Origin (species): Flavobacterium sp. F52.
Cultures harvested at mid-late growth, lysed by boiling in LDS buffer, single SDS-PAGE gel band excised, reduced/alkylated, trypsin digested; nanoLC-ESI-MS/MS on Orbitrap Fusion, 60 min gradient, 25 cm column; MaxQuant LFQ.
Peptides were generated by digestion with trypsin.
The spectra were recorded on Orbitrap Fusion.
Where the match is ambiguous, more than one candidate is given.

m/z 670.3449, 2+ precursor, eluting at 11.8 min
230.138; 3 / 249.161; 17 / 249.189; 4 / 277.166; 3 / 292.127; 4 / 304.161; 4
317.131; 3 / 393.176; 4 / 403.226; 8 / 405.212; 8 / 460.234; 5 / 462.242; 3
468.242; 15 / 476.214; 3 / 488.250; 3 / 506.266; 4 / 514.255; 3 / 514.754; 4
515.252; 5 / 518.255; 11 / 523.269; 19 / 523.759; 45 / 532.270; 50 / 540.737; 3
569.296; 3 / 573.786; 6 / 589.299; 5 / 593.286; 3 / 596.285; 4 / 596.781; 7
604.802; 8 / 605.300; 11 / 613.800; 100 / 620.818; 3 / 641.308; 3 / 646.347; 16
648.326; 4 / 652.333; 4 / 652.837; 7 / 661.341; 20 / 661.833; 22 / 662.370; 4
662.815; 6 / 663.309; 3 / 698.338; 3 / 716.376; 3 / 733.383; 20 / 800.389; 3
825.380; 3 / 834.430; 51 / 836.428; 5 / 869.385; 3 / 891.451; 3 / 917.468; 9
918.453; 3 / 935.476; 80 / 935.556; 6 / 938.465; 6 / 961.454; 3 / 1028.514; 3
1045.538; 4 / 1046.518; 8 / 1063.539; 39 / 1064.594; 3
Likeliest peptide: IYQTTSKDVER
Match confidence: secure
Share of listed intensity explained: 82%
Bond coverage: 9 of 10
Measured neutral mass: 1338.675 Da
Residues whose order the peaks leave open: E10-R11
Matched peaks: {"613.800": "y10++", "935.476": "y8+", "834.430": "y7+", "532.270": "y9++", "523.759": "y9-NH3++", "1063.539": "y9+", "661.833": "p-NH3++", "661.341": "p-H2O++", "733.383": "y6+", "523.269": "y9-H2O++", "249.161": "a2+", "646.347": "y5+", "468.242": "y8++", "518.255": "y4+", "605.300": "y10-H2O++ isotope", "917.468": "y8-H2O+", "1046.518": "y9-NH3+", "403.226": "y3+", "604.802": "y10-H2O++", "405.212": "b3+", "589.299": "b5-H2O+", "460.234": "b8-H2O++", "292.127": "YQ internal", "393.176": "YQT internal", "304.161": "y2+", "1045.538": "y9-H2O+", "506.266": "b4+", "488.250": "b4-H2O+", "918.453": "y8-NH3+"}